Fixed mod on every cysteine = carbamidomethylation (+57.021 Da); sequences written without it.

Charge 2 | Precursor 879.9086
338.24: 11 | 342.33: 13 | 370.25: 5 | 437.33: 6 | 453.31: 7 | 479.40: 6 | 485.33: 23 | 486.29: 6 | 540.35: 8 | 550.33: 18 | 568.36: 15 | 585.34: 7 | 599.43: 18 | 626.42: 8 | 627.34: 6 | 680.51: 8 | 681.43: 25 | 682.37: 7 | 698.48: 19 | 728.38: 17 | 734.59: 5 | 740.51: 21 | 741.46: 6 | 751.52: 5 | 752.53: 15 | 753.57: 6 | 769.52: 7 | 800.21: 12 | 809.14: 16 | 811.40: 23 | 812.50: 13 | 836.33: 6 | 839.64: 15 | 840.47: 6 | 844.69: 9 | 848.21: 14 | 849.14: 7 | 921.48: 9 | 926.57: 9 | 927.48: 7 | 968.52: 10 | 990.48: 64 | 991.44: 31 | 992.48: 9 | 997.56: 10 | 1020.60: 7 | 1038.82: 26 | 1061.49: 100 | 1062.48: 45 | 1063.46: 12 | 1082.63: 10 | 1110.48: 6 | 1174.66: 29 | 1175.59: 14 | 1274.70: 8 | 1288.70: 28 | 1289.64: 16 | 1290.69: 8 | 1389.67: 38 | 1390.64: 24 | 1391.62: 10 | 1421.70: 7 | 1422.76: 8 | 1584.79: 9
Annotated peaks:
ion	m/z
y2 +YR	338.24
y3 +F	485.33
y4 +N	599.43
y5 +E	728.38
y7 +DM[+15.9949]	990.48
y8 +A	1061.49
y9 +L	1174.66
y10 +N	1288.70
y11 +T	1389.67
y14 2+ +GGI	809.14
y15 2+ +A	844.69
b5	370.25
b7 +TN	585.34
b8 +L	698.48
b9 +A	769.52
b13	1274.70
b14 +F	1421.70
b15 +Y	1584.79
b6-H2O	453.31
b7-NH3	568.36
b8-H2O	680.51
b8-NH3	681.43
b9-H2O	751.52
a5	342.33
y3 isotope	486.29
b8-NH3 isotope	682.37
y7 isotope	991.44
y8 isotope	1062.48
y9 isotope	1175.59
y10 isotope	1289.64
y11 isotope	1390.64
b14 isotope	1422.76
Peptide call: AAGGITNLADM[+15.9949]ENFYR (prob. 99%)
Theoretical neutral mass: 1757.8043 Da
Bond coverage: 12 of 15
Protein's organism: Mesomycoplasma hyopneumoniae
Neutral mass: 1757.803 Da

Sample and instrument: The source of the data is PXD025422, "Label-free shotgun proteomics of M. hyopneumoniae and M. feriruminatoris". Species listed for the study: Mesomycoplasma hyopneumoniae 232 and Mycoplasma feriruminatoris. Recorded for this sample: strain: 232; material: cells; medium: Hayflick medium without glucose with 0.5% sodium pyruvate; time: 48 h growth. Enzyme used for proteolysis: trypsin. The instrument was LTQ Orbitrap Velos, and the fragmentation method was CID. The fragment scans are low resolution (about ±0.5 m/z).